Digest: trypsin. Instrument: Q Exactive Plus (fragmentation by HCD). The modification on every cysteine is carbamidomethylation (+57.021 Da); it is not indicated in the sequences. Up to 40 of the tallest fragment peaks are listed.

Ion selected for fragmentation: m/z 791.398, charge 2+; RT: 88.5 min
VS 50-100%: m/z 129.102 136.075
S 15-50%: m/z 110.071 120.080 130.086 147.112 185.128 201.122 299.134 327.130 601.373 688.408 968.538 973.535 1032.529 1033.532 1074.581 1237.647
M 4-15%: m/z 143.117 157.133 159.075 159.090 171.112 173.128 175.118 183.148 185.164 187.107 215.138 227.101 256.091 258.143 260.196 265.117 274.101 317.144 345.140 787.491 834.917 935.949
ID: ESGAYTGEVSPLMLK (confident, 99%)
Theoretical neutral mass: 1580.7756 Da; Cleavages seen: 8 of 14; Measured neutral mass: 1580.781 Da
Identified fragments: {"y1-18": 129.102, "y1-17": 130.086, "immonium Y": 136.075, "y1": 147.112, "int. TG": 159.075, "int. VS": 187.107, "b3-18": 256.091, "y2": 260.196, "int. YT": 265.117, "b3": 274.101, "a4": 317.144, "b4-18": 327.130, "b4": 345.140, "y5": 601.373, "y6": 688.408, "y9": 973.535, "y10": 1074.581, "y11": 1237.647}